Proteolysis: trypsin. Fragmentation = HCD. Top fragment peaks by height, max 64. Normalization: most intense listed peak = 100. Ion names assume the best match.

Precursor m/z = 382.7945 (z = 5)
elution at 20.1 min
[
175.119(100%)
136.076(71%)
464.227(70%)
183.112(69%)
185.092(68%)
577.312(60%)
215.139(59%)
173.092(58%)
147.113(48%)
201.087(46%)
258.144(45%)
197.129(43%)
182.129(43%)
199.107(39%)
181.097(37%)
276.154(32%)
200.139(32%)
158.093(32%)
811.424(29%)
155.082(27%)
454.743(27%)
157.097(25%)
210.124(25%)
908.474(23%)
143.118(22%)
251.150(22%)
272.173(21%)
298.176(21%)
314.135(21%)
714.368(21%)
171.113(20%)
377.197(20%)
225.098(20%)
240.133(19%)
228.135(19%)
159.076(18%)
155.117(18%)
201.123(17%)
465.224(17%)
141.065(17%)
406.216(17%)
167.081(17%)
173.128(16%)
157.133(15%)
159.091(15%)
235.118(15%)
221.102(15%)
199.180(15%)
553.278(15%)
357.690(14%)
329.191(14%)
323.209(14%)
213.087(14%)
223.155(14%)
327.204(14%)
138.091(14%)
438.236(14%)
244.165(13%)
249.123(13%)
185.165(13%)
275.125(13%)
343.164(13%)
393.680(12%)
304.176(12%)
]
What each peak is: 175.119 y(1), 377.197 y(3), 464.227 y(4), 577.312 y(5), 714.368 y(6), 357.690 y(6)(2+), 811.424 y(7), 406.216 y(7)(2+), 908.474 y(8), 454.743 y(8)(2+), 201.087 b(2), 158.093 y(1)-NH3, 173.092 a(2)
Best match: AELPTEHHSPPHLSAMR (confident, 99%)
Precursor mass error: +5.0 ppm | Backbone bonds with an ion: 8 of 16 | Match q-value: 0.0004